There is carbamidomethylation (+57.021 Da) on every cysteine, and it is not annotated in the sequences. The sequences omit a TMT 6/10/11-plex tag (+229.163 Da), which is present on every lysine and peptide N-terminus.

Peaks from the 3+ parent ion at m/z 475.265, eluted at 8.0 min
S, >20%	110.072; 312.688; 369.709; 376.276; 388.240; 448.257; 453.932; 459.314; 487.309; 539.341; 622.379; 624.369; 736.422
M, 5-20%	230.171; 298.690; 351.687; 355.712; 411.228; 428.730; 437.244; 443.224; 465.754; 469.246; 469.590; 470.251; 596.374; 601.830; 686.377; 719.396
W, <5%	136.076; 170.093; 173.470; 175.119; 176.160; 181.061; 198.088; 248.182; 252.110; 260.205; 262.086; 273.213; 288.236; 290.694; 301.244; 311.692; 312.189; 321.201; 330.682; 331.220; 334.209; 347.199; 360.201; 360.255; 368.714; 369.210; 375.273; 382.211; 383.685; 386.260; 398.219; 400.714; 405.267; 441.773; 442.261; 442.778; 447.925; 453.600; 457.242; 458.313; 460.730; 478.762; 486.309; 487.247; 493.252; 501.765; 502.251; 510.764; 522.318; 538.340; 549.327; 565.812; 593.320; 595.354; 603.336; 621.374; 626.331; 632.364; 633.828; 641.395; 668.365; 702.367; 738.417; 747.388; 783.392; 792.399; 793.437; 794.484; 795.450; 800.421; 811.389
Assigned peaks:
y1 +K 376.276
y2 +Y 539.341
y3 +M(ox) 686.377
y4 +N 800.421
y4 2+ 400.714
y5 2+ +H 469.246
b1 +T 331.220
b2 +G 388.240
b3 +V 487.309
b4 +H 624.369
b4 2+ 312.688
b5 +N 738.417
b5 2+ 369.709
b6 2+ +M(ox) 443.224
y2-NH3 522.318
y3-CH4SO 622.379
y3-H2O 668.365
y4-CH4SO 736.422
y4-NH3 783.392
y4-CH4SO 2+ 368.714
y5-CH4SO 2+ 437.244
y5-NH3 2+ 460.730
a3 459.314
a4 596.374
p-CH4SO 3+ 453.932
p-NH3 3+ 469.590
int HN 252.110
int NM(ox) 262.086
H immonium 110.072
Y immonium 136.076
whole tag 230.171
Leading candidate: TGVHNM(ox)YK
Estimated probability: 99%
Calculated mass: 1422.7695 Da
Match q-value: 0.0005
Protein: 60S ribosomal protein L18a (CHLRE_01g047750v5, A8HN50)
Protein positions: 90-97
Neutral mass: 1422.773 Da
Residues whose order the peaks leave open: none

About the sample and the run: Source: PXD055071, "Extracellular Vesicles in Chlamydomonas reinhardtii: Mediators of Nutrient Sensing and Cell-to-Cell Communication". The sample is from Chlamydomonas reinhardtii. The digesting enzyme was trypsin. Setup: Orbitrap Fusion, HCD.